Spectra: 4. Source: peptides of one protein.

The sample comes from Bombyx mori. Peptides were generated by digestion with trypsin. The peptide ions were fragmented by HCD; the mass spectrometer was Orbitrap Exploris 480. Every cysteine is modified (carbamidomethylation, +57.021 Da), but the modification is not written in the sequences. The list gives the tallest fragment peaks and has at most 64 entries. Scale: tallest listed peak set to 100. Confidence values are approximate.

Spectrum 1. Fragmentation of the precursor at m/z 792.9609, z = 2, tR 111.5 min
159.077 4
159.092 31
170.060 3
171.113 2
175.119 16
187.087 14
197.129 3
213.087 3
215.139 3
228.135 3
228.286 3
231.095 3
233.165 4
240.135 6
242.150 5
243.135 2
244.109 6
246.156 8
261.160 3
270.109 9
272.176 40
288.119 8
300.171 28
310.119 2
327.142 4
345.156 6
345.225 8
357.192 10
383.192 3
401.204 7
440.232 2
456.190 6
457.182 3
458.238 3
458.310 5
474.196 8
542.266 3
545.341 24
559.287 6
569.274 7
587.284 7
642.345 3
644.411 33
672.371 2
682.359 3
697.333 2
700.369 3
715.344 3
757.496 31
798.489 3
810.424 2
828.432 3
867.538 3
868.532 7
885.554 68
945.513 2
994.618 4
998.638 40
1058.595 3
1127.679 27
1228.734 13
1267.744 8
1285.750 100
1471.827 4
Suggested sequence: IWGTEIQIVSIVAR (99%)
Explained peaks: [(175.119, "y1"), (246.156, "y2"), (345.225, "y3"), (458.310, "y4"), (545.341, "y5"), (644.411, "y6"), (757.496, "y7"), (885.554, "y8"), (998.638, "y9"), (1127.679, "y10"), (1228.734, "y11"), (1285.750, "y12"), (1471.827, "y13"), (300.171, "b2"), (357.192, "b3"), (458.238, "b4"), (587.284, "b5"), (700.369, "b6"), (828.432, "b7"), (867.538, "y8-H2O"), (868.532, "y8-NH3"), (1267.744, "y12-H2O"), (440.232, "b4-H2O"), (569.274, "b5-H2O"), (682.359, "b6-H2O"), (810.424, "b7-H2O"), (272.176, "a2"), (559.287, "a5"), (672.371, "a6"), (159.077, "internal GT"), (171.113, "internal VA"), (215.139, "internal EI-CO"), (242.150, "internal IQ"), (243.135, "internal EI"), (244.109, "internal WG"), (270.109, "internal GTE-H2O"), (288.119, "internal GTE"), (345.156, "internal WGT"), (401.204, "internal GTEI"), (474.196, "internal WGTE"), (159.092, "immonium W")]

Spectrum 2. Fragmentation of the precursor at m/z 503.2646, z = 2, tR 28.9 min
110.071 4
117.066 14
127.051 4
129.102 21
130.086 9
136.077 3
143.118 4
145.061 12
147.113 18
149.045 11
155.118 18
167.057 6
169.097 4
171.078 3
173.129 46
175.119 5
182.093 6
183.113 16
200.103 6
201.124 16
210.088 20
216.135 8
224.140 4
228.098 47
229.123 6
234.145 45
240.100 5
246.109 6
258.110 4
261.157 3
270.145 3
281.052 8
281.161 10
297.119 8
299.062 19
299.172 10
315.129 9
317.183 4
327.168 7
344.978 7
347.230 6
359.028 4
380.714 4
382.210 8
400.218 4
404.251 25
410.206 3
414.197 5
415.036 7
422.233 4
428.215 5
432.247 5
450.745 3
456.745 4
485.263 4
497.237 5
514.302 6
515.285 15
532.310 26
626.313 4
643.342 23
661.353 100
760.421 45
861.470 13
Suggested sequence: GSTVEQGISK (99%)
Explained peaks: [(147.113, "y1"), (234.145, "y2"), (347.230, "y3"), (404.251, "y4"), (532.310, "y5"), (661.353, "y6"), (760.421, "y7"), (380.714, "y7²⁺"), (861.470, "y8"), (145.061, "b2"), (246.109, "b3"), (129.102, "y1-H2O"), (130.086, "y1-NH3"), (216.135, "y2-H2O"), (514.302, "y5-H2O"), (515.285, "y5-NH3"), (643.342, "y6-H2O"), (422.233, "y8-H2O²⁺"), (127.051, "b2-H2O"), (228.098, "b3-H2O"), (327.168, "b4-H2O"), (117.066, "a2"), (173.129, "internal TV-CO"), (183.113, "internal TV-H2O"), (201.124, "internal TV"), (240.100, "internal EQ-H2O"), (258.110, "internal EQ"), (297.119, "internal EQG-H2O"), (299.172, "internal QGI"), (315.129, "internal EQG"), (414.197, "internal VEQG"), (428.215, "internal EQGI")]

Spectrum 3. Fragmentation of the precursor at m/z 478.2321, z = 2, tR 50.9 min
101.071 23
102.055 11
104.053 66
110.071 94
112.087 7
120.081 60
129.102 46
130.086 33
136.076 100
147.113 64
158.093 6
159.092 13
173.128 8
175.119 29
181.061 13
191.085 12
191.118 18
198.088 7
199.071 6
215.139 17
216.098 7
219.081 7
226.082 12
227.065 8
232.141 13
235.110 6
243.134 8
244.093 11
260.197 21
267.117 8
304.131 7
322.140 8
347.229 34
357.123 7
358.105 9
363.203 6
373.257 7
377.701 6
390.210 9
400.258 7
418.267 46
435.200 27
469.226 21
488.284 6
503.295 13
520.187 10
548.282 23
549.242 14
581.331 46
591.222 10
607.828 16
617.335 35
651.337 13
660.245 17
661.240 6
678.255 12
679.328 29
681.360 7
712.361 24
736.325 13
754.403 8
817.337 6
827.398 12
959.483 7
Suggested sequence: QDMYASLK (99%)
Explained peaks: [(147.113, "y1"), (260.197, "y2"), (347.229, "y3"), (418.267, "y4"), (581.331, "y5"), (827.398, "y7"), (244.093, "b2"), (129.102, "y1-H2O"), (130.086, "y1-NH3"), (400.258, "y4-H2O"), (226.082, "b2-H2O"), (227.065, "b2-NH3"), (357.123, "b3-H2O"), (358.105, "b3-NH3"), (520.187, "b4-H2O"), (591.222, "b5-H2O"), (678.255, "b6-H2O"), (101.071, "a1"), (216.098, "a2"), (469.226, "parent-H2O²⁺"), (235.110, "internal YA"), (304.131, "internal YAS-H2O"), (322.140, "internal YAS"), (104.053, "immonium M"), (136.076, "immonium Y")]

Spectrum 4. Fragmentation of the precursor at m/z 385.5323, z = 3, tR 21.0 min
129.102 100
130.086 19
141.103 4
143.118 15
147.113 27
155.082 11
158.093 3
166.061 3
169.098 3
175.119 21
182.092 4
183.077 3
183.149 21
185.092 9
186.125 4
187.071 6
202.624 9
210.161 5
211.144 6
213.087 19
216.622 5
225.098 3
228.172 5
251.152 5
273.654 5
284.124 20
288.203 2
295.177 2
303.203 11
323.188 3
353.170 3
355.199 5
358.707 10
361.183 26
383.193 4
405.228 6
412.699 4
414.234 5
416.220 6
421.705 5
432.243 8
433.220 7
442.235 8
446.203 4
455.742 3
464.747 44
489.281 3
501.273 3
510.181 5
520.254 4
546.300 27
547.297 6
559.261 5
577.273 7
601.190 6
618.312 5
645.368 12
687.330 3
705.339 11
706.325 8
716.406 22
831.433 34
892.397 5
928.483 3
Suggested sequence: QALHSGEEGVK (99%)
Explained peaks: [(147.113, "y1"), (303.203, "y3"), (432.243, "y4"), (618.312, "y6"), (705.339, "y7"), (353.170, "y7²⁺"), (421.705, "y8²⁺"), (129.102, "y1-H2O"), (130.086, "y1-NH3"), (228.172, "y2-H2O"), (414.234, "y4-H2O"), (687.330, "y7-H2O"), (412.699, "y8-H2O²⁺"), (182.092, "b2-H2O"), (183.077, "b2-NH3"), (295.177, "b3-H2O"), (433.220, "b4-NH3"), (216.622, "b4-H2O²⁺"), (520.254, "b5-NH3"), (577.273, "b6-NH3"), (706.325, "b7-NH3"), (446.203, "b9-H2O²⁺")]

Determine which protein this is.
Replication protein A middle subunit (BmRPA2, Q5TLD2).

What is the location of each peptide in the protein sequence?
QALHSGEEGVK (41-51), IWGTEIQIVSIVAR (52-65), GSTVEQGISK (206-215), QDMYASLK (216-223).

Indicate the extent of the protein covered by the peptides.
They cover 17% of the protein, 43 of its 259 residues.